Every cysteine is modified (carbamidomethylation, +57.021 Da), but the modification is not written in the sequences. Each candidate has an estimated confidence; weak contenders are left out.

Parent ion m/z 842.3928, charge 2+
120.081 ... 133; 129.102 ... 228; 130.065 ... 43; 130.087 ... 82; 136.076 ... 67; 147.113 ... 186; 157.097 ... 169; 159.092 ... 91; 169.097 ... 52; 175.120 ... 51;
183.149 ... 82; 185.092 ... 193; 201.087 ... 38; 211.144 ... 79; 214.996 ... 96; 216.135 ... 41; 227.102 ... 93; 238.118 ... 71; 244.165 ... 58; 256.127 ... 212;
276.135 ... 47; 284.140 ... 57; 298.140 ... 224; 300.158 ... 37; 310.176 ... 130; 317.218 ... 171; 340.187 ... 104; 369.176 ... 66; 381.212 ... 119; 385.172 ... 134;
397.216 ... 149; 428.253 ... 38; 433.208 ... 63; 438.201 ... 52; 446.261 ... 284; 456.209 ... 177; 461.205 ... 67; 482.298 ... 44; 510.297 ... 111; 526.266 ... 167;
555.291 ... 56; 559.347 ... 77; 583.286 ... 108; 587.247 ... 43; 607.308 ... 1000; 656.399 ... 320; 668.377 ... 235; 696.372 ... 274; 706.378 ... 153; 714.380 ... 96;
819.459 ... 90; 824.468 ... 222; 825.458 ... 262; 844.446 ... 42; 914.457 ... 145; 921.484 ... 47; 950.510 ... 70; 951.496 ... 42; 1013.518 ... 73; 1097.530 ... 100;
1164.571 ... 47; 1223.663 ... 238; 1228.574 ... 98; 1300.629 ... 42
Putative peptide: SPAEAMM[+15.9949]MLVPEAYK
Match confidence: 80%
Competing matches: SPAEAMMM[+15.9949]LVPEAYK (prob. 15%)
Measured neutral mass: 1682.771 Da
Annotated peaks (best match):
| m/z | ion |
|---|---|
| 147.113 | y1+ |
| 310.176 | y2+ |
| 381.212 | y3+ |
| 607.308 | y5+ |
| 706.378 | y6+ |
| 819.459 | y7+ |
| 950.510 | y8+ |
| 1097.530 | y9+ |
| 1228.574 | y10+ |
| 185.092 | b2+ |
| 256.127 | b3+ |
| 385.172 | b4+ |
| 456.209 | b5+ |
| 587.247 | b6+ |
| 129.102 | y1-H2O+ |
| 130.087 | y1-NH3+ |
| 1164.571 | y10-CH4SO+ |
| 238.118 | b3-H2O+ |
| 438.201 | b5-H2O+ |
| 157.097 | a2+ |
| 298.140 | internal-PAE |
| 369.176 | internal-PAEA |
| 461.205 | internal-PEAY |
| 136.076 | Y immonium |

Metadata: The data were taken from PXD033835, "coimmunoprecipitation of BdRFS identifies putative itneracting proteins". Source organism: Brachypodium distachyon. The sample: material: leaf; health: healthy; extract: co-immunoprecipitation eluate, in-gel trypsin digest. Protease used: trypsin. The data come from Q Exactive HF. Multiply charged fragments may be listed at their singly charged m/z, since the data were charge-deconvoluted.